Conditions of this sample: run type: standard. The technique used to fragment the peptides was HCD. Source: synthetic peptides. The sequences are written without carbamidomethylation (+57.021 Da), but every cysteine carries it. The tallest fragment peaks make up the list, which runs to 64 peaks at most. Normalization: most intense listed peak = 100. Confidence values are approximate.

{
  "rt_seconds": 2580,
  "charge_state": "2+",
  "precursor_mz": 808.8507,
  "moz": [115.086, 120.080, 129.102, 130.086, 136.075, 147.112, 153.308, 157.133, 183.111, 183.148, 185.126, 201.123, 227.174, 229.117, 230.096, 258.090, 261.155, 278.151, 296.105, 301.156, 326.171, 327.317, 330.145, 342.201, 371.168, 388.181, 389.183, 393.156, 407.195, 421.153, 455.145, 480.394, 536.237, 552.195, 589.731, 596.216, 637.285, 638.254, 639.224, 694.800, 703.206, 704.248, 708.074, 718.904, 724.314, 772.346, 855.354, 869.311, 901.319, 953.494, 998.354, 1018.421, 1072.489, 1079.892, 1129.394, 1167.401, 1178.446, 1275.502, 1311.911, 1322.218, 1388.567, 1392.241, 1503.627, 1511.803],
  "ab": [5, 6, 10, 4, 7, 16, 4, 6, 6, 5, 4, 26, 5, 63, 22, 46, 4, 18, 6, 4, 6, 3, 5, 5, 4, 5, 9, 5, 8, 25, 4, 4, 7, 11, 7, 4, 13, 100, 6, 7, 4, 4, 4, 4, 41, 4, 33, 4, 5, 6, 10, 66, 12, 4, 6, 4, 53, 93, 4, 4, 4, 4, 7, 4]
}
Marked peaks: 147.112 is y1; 278.151 is y2; 407.195 is y3; 536.237 is y4; 637.285 is y5; 724.314 is y6; 855.354 is y7; 1018.421 is y8; 1178.446 is y9; 589.731 is y9^2+; 1275.502 is y10; 638.254 is y10^2+; 694.800 is y11^2+; 229.117 is b2; 342.201 is b3; 129.102 is y1-18; 130.086 is y1-17; 389.183 is y3-18; 201.123 is a2; 230.096 is int(PC-28); 258.090 is int(PC); 326.171 is int(DLP); 421.153 is int(PCY); 552.195 is int(PCYM); 639.224 is int(PCYMS); 136.075 is immonium Y
Call: IDLPCYMSTEEMK
Conf.: 0.99
Calculated mass: 1615.6932 Da; Intensity explained: 79%; Bonds covered: 11 of 12; Residues the ladder does not order: I1-D2